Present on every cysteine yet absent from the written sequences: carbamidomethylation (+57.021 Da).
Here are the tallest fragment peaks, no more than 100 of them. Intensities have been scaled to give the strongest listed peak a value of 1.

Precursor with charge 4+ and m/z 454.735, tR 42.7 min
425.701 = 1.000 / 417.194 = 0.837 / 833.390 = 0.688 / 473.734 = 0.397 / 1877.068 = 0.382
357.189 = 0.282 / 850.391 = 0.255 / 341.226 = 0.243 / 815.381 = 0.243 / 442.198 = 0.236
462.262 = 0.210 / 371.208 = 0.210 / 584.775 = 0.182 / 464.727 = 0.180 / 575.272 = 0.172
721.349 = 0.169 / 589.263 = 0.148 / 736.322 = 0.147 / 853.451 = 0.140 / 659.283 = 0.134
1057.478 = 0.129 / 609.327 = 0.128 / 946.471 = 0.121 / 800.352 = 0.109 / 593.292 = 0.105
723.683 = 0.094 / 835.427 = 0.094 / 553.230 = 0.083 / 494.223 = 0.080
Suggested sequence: LGVAEVQELPFFDTVK and an aluminium ion in place of three protons (+23.958 Da), position not fixed by the fragments [40%]
Measured neutral mass: 1814.911 Da
Assigned peaks: y4 at 462.262 | y5 at 609.327 | y7 at 853.451 | b4 at 341.226 | b5 at 494.223 | b6 at 593.292 | b7 at 721.349 | b8 at 850.391 | y7-H2O at 835.427 | b6-H2O at 575.272

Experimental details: Sampled organism(s): Arabidopsis thaliana. Experimental condition: strain: Col-0; time: 2.5 weeks growth; medium: soil, 16 hour photoperiod. Cleavage enzyme: trypsin. The instrument used was Q Exactive.